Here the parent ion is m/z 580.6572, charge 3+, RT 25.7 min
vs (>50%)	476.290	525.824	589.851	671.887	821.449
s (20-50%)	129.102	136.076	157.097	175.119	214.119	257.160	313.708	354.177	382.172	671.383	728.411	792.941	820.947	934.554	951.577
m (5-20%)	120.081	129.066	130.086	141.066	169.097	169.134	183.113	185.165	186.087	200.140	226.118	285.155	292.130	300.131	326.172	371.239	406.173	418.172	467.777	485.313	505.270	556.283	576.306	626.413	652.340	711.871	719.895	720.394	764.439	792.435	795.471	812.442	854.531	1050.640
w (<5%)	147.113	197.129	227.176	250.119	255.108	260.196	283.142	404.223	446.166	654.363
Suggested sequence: VGGANYQVPVEVRPVR, probability 99%
Elemental formula: C77H126N24O22
Precursor error: +1.1 ppm
Share of listed intensity explained: 81%
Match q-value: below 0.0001
Ion assignments: {"175.12": "y1", "371.24": "y3", "626.41": "y5", "313.71": "y5^2+", "951.58": "y8", "476.29": "y8^2+", "1050.64": "y9", "525.82": "y9^2+", "589.85": "y10^2+", "671.38": "y11^2+", "728.41": "y12^2+", "792.44": "y14^2+", "820.95": "y15^2+", "157.10": "b2", "214.12": "b3", "285.16": "b4", "257.16": "y2-NH3", "934.55": "y8-NH3", "467.78": "y8-NH3^2+", "719.90": "y12-NH3^2+", "382.17": "b5-NH3", "129.10": "a2", "129.07": "GA internal", "169.13": "VP-CO internal", "186.09": "AN internal", "197.13": "VP internal", "292.13": "YQ internal", "300.13": "GGAN internal", "326.17": "PVE internal", "406.17": "NYQ internal", "136.08": "imm(Y)", "671.89": "y11^2+ M+1", "720.39": "y12-NH3^2+ M+1", "792.94": "y14^2+ M+1", "821.45": "y15^2+ M+1"}

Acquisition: Protein digestion was performed with trypsin. MS instrument: Q Exactive.